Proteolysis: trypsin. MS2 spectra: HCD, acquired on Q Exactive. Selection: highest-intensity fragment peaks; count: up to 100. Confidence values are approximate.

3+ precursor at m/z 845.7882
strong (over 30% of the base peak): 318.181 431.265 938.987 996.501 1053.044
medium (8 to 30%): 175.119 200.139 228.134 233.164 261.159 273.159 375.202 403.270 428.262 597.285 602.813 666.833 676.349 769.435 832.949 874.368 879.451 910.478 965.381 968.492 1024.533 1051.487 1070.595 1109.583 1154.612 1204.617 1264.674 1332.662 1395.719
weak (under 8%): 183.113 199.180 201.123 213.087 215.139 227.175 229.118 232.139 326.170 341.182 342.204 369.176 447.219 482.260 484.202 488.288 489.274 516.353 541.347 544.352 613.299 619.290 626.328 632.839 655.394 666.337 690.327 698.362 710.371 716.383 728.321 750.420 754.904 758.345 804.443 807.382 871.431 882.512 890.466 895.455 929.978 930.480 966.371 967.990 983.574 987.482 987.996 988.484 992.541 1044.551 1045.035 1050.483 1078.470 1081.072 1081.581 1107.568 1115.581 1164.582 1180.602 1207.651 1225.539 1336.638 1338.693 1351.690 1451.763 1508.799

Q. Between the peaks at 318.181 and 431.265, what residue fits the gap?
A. gap=113.084; residue=leucine or isoleucine (L/I); residue mass=113.084

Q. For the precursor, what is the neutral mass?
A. M = (m/z − 1.00728) × 3 = 2534.343 Da.

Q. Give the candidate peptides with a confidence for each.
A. GLFIIDPDGVIMH[Carbamidomethyl]STINNLPVGR
Certainty: 90%

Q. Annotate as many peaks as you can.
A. 938.987 y(17)^2, 318.181 b(3), 1053.044 y(19)^2, 996.501 y(18)^2, 431.265 b(4), 200.139 internal IN-CO, 233.164 internal LF-CO, 428.262 y(4), 228.134 internal IN, 1070.595 y(10), 832.949 y(15)^2, 261.159 internal LF, 403.270 a(4), 1264.674 y(11), 1109.583 y(20)^2, 1395.719 y(12), 769.435 y(7), 175.119 y(1), 930.480 y(17)-NH3^2, 213.087 internal DP, 1508.799 y(13), 754.904 y(13)^2, 201.123 internal ID-CO, 199.180 internal II-CO, 489.274 internal FIID, 929.978 y(17)-H2O^2, 516.353 a(5), 544.352 b(5), 987.996 y(18)-NH3^2, 229.118 internal ID, 369.176 internal PDGV, 804.443 y(14)^2, 541.347 y(5), 232.139 y(2), 890.466 y(16)^2, 882.512 y(8), 227.175 internal II, 482.260 internal PDGVI, 655.394 y(6), 632.839 y(11)^2, 698.362 y(12)^2, 342.204 internal IID, 613.299 internal PDGVIM, 326.170 internal IDP, 215.139 internal TI

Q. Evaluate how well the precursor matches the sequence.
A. The calculated m/z comes out at 845.7845, for an error of +4.4 ppm.